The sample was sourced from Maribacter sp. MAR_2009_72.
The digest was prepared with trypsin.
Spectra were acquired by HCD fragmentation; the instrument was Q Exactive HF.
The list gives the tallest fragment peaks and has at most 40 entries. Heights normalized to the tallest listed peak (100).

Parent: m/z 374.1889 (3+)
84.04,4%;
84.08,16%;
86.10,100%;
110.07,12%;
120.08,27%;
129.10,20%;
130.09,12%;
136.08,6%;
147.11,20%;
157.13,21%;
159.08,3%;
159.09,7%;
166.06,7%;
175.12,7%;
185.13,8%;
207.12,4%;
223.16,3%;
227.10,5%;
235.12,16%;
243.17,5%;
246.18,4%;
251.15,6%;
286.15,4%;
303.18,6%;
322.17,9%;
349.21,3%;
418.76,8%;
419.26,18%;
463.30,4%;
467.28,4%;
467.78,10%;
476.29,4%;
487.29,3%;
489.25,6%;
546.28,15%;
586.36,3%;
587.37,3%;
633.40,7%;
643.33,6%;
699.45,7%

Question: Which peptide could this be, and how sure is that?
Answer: FTTGAPGWQR
Assignment confidence: 99%
Competing matches: none

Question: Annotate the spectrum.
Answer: [(175.12, "y1"), (303.18, "y2"), (489.25, "y3"), (546.28, "y4"), (643.33, "y5"), (322.17, "y5++"), (286.15, "y2-NH3"), (84.04, "imm(Q-NH3)"), (120.08, "imm(F)"), (159.09, "imm(W)")]